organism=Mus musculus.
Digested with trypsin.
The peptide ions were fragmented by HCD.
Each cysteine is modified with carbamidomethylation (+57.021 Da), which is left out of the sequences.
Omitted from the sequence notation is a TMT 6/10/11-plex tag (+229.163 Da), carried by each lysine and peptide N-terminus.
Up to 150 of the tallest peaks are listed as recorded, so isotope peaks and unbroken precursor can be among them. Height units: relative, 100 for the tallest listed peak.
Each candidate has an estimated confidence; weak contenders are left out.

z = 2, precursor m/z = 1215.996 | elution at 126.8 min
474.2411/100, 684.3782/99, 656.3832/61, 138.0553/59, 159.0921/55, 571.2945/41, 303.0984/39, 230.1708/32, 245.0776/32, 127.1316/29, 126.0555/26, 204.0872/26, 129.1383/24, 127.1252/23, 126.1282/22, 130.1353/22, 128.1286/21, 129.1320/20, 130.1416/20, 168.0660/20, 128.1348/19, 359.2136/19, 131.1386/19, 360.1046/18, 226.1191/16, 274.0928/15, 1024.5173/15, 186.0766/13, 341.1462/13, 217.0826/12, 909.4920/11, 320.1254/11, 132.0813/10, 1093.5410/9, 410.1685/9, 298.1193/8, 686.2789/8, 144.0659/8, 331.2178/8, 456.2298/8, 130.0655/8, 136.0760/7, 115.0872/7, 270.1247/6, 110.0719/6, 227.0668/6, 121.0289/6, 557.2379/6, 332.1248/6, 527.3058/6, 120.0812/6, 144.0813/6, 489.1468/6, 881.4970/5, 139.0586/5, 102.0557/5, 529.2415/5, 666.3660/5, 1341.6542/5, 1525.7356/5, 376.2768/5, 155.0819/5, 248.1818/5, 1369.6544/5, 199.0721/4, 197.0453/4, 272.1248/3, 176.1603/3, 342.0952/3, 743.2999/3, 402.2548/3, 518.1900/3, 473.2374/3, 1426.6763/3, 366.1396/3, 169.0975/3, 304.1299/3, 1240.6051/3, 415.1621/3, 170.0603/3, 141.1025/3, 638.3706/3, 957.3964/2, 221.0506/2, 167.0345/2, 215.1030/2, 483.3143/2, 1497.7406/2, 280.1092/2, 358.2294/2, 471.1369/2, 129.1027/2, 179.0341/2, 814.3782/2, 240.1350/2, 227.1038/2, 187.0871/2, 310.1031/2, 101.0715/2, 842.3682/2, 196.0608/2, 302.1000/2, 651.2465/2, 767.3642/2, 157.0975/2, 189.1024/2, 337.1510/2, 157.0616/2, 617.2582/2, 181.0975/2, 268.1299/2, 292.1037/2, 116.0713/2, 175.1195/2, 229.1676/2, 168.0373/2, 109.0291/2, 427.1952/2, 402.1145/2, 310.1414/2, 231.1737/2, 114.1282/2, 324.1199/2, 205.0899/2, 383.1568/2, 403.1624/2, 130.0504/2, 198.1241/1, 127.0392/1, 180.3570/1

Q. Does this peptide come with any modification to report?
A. Modified: yes (phosphorylation on S8).

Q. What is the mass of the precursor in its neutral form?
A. Mass (neutral) 2429.977 Da, computed as (m/z − 1.00728) × 2.

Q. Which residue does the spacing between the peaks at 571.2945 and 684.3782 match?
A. A residue mass of 113.0841, that of leucine or isoleucine (L/I), matches the observed gap of 113.0837.

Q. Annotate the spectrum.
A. y2 = 320.13 | b1 = 359.21 | b2 = 474.24 | b3 = 571.29 | b4 = 684.38 | b6 = 909.49 | b7 = 1024.52 | b2-H2O = 456.23 | b4-H2O = 666.37 | b8-H3PO4 = 1093.54 | b9-H3PO4 = 1240.61 | b10-H3PO4 = 1369.65 | b11-H3PO4 = 1426.68 | b12-H3PO4 = 1525.74 | a1 = 331.22 | a4 = 656.38 | a6 = 881.50 | int. GVD = 272.12 | int. PQD = 341.15 | int. DED-H2O = 342.10 | int. DED = 360.10 | int. DEDE = 489.15 | Imm-Q = 101.07 | Imm-E = 102.06 | Imm-F = 120.08 | Imm-W = 159.09 | tag ion = 230.17 | reporter = 126.13 | reporter = 127.13 | reporter = 127.13 | reporter = 128.13 | reporter = 128.13 | reporter = 129.13 | reporter = 129.14 | reporter = 130.14 | reporter = 130.14 | reporter = 131.14 | tag ion M+1 = 231.17

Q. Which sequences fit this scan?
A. EDPLPQDS[Phospho]FEGVDEDEWD
Estimated probability: 99%

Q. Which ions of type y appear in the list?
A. y2.

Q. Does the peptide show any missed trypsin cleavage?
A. The peptide contains none.

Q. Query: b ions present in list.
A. b1, b2, b3, b4, b6 and b7.